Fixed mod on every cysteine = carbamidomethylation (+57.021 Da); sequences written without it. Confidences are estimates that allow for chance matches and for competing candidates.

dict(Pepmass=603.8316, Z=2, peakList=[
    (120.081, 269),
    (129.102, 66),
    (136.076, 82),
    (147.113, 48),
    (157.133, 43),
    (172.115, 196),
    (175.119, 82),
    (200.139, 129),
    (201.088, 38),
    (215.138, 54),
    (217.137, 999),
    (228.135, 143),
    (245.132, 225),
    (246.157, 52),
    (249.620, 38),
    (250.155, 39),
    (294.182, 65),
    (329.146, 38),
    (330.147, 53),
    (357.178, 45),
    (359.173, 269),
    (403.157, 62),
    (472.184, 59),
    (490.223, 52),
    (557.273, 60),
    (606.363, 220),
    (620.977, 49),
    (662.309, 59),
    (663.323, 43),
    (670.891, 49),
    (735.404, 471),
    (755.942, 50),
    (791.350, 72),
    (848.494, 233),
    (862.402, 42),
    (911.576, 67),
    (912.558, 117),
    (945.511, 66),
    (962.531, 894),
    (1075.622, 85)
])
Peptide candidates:
1. MLNIEAQLFK, 99%
Calculated mass: 1205.6478 Da | Mass error: +0.7 ppm | Bonds covered: 7 of 9 | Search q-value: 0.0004 | Protein match: Uncharacterized protein LOC113492950 isoform X1 (LOC113492950, A0A7E5VDW8) | Species: Trichoplusia ni | Stretches of unproven order: A6-L8
Peak labels: immonium F = 120.08, y1-18 = 129.10, y1 = 147.11, int(LN-28) = 200.14, int(EA) = 201.09, a2 = 217.14, int(LN) = 228.14, b2 = 245.13, y2 = 294.18, int(EAQ) = 329.15, int(NIE) = 357.18, b3 = 359.17, y5 = 606.36, y6 = 735.40, y7 = 848.49, y8-17 = 945.51, y8 = 962.53, y9 = 1075.62

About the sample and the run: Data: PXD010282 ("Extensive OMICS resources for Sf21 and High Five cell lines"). The study's record names Spodoptera frugiperda and Trichoplusia ni. Sample conditions: strain: High Five; material: cells; extract: tryptic peptides, high pH reversed-phase prefractionated; method: MaxQuant Andromeda peak list, HCD FTMS. Enzyme: trypsin. Processing: isotope clusters collapsed and converted to charge 1; other peaks left as measured.